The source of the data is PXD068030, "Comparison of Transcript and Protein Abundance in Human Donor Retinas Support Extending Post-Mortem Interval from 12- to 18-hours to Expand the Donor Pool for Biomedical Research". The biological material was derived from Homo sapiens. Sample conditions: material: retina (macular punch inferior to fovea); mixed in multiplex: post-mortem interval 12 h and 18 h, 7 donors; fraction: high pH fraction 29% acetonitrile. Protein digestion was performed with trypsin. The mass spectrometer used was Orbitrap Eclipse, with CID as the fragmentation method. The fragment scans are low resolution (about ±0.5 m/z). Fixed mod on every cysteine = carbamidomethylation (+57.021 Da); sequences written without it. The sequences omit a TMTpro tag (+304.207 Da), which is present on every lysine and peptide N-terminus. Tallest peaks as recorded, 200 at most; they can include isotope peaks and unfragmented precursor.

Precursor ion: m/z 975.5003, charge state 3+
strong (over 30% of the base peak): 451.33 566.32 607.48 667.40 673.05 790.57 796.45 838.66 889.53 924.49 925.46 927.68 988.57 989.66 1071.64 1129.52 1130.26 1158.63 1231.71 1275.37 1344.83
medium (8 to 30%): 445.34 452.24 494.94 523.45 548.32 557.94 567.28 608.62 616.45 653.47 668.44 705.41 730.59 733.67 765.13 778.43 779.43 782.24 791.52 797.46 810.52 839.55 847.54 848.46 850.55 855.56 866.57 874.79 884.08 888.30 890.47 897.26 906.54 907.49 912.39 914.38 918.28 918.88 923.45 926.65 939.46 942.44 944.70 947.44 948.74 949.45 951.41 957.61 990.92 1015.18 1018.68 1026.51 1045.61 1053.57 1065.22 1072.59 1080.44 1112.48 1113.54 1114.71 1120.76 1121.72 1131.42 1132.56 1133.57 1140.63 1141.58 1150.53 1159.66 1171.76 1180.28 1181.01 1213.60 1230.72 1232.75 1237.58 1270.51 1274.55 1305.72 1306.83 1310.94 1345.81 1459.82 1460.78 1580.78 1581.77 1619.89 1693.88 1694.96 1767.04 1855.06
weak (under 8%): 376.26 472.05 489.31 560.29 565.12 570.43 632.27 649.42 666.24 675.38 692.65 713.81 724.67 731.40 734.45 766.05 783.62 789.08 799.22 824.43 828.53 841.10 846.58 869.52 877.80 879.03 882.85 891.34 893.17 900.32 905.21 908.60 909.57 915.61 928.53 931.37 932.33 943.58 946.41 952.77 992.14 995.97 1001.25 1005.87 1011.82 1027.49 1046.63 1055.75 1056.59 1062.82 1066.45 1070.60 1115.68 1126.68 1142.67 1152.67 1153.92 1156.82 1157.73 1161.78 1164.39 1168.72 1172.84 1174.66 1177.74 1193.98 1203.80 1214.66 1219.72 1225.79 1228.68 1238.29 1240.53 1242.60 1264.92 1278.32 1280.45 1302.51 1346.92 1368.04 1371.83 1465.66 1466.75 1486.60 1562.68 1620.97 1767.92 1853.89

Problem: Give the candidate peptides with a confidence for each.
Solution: ALADDVVGSVLDCFSFQETDK (99%)

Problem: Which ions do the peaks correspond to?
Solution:
607.48 → b10-H2O²⁺
988.57 → b7
667.40 → y3
1158.63 → y7
924.49 → y5
796.45 → y4
1129.52 → b18²⁺
1231.71 → b10
673.05 → b11²⁺
566.32 → y2
889.53 → b6
451.33 → y1
1071.64 → y6
1344.83 → b11
925.46 → y5 M+1
927.68 → b15²⁺
1275.37 → y20²⁺
989.66 → b7 M+1
790.57 → b5 or y10²⁺
1180.28 → b19²⁺
778.43 → y4-H2O
616.45 → b10²⁺
1132.56 → b9
1159.66 → y7 M+1
1459.82 → b12
890.47 → b6 M+1
1305.72 → y8
1345.81 → b11 M+1
1072.59 → y6 M+1
1141.58 → y7-NH3
797.46 → y4 M+1
847.54 → y11²⁺
1045.61 → b8
668.44 → y3 M+1
1232.75 → b10 M+1
906.54 → y5-H2O
1580.78 → y10
730.59 → b12²⁺
1460.78 → b12 M+1
1140.63 → y7-H2O
884.08 → b14²⁺
1133.57 → b9 M+1
1018.68 → y15²⁺
810.52 → b13²⁺
1065.22 → b17²⁺
1306.83 → y8 M+1
452.24 → y1 M+1
567.28 → y2 M+1
653.47 → y8²⁺
548.32 → y2-H2O
1237.58 → b20²⁺
1619.89 → b13
1053.57 → y6-H2O
897.26 → y12²⁺
1581.77 → y10 M+1
1693.88 → y11
1694.96 → y11 M+1
1465.66 → y9
1620.97 → b13 M+1
1466.75 → y9 M+1
1853.89 → b15
649.42 → y3-H2O
560.29 → b3
675.38 → b4
1046.63 → b8 M+1
376.26 → b1
489.31 → b2
1142.67 → y7-NH3 M+1

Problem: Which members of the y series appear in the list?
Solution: y1, y2, y3, y4, y5, y6, y7, y8, y9, y10, y11, y12, y15 and y20.

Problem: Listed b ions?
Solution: b1, b2, b3, b4, b6, b7, b8, b9, b10, b11, b12, b13, b14, b15, b17, b18, b19 and b20.